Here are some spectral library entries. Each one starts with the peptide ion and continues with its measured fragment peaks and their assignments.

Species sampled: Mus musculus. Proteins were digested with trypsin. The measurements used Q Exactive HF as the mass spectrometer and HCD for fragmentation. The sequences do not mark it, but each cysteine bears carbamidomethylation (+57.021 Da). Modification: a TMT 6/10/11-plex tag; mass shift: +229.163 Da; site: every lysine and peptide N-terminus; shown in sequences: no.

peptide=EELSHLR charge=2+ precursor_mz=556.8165
100.10(2)
101.07(2)
102.06(2) "Imm-E"
110.07(2)
110.07(100) "Imm-H"
110.07(2)
110.07(2)
112.09(7) "Imm-R-17"
113.07(4)
115.09(5)
116.07(6)
120.08(1)
136.08(4)
156.11(5)
156.12(2)
157.11(3) "y1-18"
158.09(14) "y1-17"
158.14(2)
173.15(6)
175.12(66) "y1"
175.16(3)
179.09(3)
186.15(5)
188.16(4)
197.10(4) "internal SH-28"
207.09(2) "internal SH-18"
223.16(7) "internal HL-28"
225.10(9) "internal SH"
228.17(2)
230.17(48) "tag ion"
248.18(18)
250.78(1)
251.15(8) "internal HL"
253.17(2)
271.18(10) "y2-17"
288.20(8) "y2"
301.24(2)
301.88(10)
301.89(3)
320.17(2) "internal LSH-18"
331.22(11) "a1"
338.18(6) "internal LSH"
359.21(14) "b1"
365.23(2)
376.28(10)
390.22(2)
391.21(1)
399.22(9)
402.26(2)
404.21(5) "b5-18^2"
408.24(10) "y3-17"
413.22(6) "b5^2"
425.26(5) "y3"
443.28(2)
446.24(1)
460.26(7) "a2"
467.22(2) "internal ELSH"
469.76(1) "b6^2"
477.26(2)
478.76(1)
488.26(29) "b2"
495.27(5) "y4-17"
512.29(6) "y4"
523.41(1)
541.81(3)
548.30(6) "parent-17^2"
573.34(7) "a3"
601.34(27) "b3"
625.38(15) "y5"
642.32(2)
644.38(1)
649.29(2)
652.30(1)
658.36(3)
660.38(11) "a4"
668.30(3)
670.31(2)
670.36(23) "b4-18"
688.37(72) "b4"
691.76(2)
702.33(2)
719.38(2)
736.41(2) "y6-18"
737.40(2) "y6-17"
754.42(11) "y6"
779.42(3)
781.39(3)
783.40(3)
797.44(15) "a5"
807.42(6) "b5-18"
825.43(16) "b5"
883.46(9)
898.47(2)
910.52(2)
937.48(5)
940.48(9)
954.50(10)
955.50(39)
957.51(34)
1086.88(2)
Confidence: firm

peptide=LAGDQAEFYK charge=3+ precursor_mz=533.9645
101.07(13) "Imm-Q"
102.06(19) "Imm-E"
103.05(6)
110.07(7)
112.09(2)
119.05(4)
120.08(96) "Imm-F"
136.08(48) "Imm-Y"
155.08(4)
158.09(3)
159.09(3)
173.06(7) "internal GD"
173.09(5) "internal AE-28"
173.13(2)
173.15(3)
175.12(11)
175.16(2)
176.16(4)
183.08(3) "internal AE-18"
183.11(2)
186.15(3)
188.16(3)
197.13(3)
201.09(6) "internal AE"
201.12(3)
208.19(13)
209.13(2)
217.08(2)
226.08(5)
229.12(2)
229.17(4)
230.17(67) "tag ion"
231.11(7)
244.09(4) "internal DQ"
247.13(2)
248.18(7)
249.12(6)
252.10(3)
256.09(2)
266.69(2)
270.17(2) "y2^2"
283.10(3)
283.14(4)
288.20(7)
293.67(5)
301.88(7)
301.89(3)
302.19(3)
309.12(2)
313.24(2)
315.26(13) "a1"
329.24(3)
331.25(2)
343.25(27) "b1"
345.20(2)
345.22(2)
357.70(2)
375.27(6)
376.28(97) "y1"
385.19(5)
386.26(2)
386.30(3) "a2"
393.22(2)
414.29(29) "b2"
432.23(3)
470.28(3)
470.31(2)
471.31(30) "b3"
475.27(3)
475.34(2)
488.34(4)
489.36(4)
498.28(3)
514.36(5)
538.34(2)
539.31(3)
539.34(77) "y2"
583.37(3)
584.29(2)
585.34(5)
586.34(100) "b4"
586.38(2)
602.30(4)
602.37(2)
603.37(43)
645.34(2)
686.41(51) "y3"
697.37(3) "b5-17"
699.34(2)
714.40(62) "b5"
723.39(2)
740.41(3)
757.44(9) "a6"
785.44(24) "b6"
797.44(5) "y4-18"
815.45(8) "y4"
886.49(9) "y5"
897.45(2) "b7-17"
914.48(17) "b7"
1564.38(2)
Confidence: firm

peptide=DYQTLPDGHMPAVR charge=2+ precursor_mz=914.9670
110.07(22) "Imm-H"
112.09(5) "Imm-R-17"
115.09(3)
116.07(3)
116.44(3)
120.08(4)
136.34(3)
142.10(3)
143.12(4)
150.24(3)
151.96(3)
158.09(5) "y1-17"
167.09(3) "internal GH-28"
169.10(17) "internal PA"
173.15(6)
175.12(37) "y1"
176.16(5)
186.15(4)
188.16(9)
195.09(10) "internal GH"
222.57(3)
230.17(51) "tag ion"
248.18(7)
257.16(8) "y2-17"
268.17(9) "internal PAV"
269.11(4) "internal HM"
273.21(16)
274.19(3) "y2"
274.36(3)
277.93(3)
300.10(3)
301.88(8)
301.89(20)
310.11(3) "internal DGH"
326.13(7) "internal GHM"
328.20(6) "y3-17"
343.21(4)
345.20(66) "b1"
361.16(4)
376.28(4)
379.17(11)
382.24(5)
389.25(4)
398.17(3)
407.17(11) "internal PDGH"
425.25(22) "y4-17"
442.28(25) "y4"
462.21(8)
480.26(17) "a2"
508.26(27) "b2"
525.29(8)
533.26(3)
538.21(13) "internal PDGHM"
557.30(3)
573.32(8) "y5"
575.29(6)
593.28(4)
594.25(3)
608.32(15) "a3"
615.31(4)
628.81(4) "b9^2"
629.31(5) "b9^2 13C"
636.32(35) "b3"
653.43(3)
683.82(3)
693.34(10)
693.38(3)
709.37(8) "a4"
710.38(9) "y6"
719.36(11) "b4-18"
737.37(35) "b4"
767.40(100) "y7"
778.38(4) "b12^2"
778.43(4)
782.21(3)
796.03(3)
806.42(5)
822.45(11) "a5"
832.44(4) "b5-18"
850.45(25) "b5"
882.42(5) "y8"
906.95(4)
962.46(3) "y9-17"
979.48(27) "y9"
1062.53(10) "b7"
1092.56(3) "y10"
1093.56(10)
1119.55(7) "b8"
1120.55(8) "b8 13C"
1138.24(3)
1193.61(4) "y11"
1194.61(6)
1229.62(3)
1257.60(5)
1484.73(6)
1485.73(11)
1672.79(9)
1674.80(10)
1702.98(4)
1814.00(3)
Confidence: firm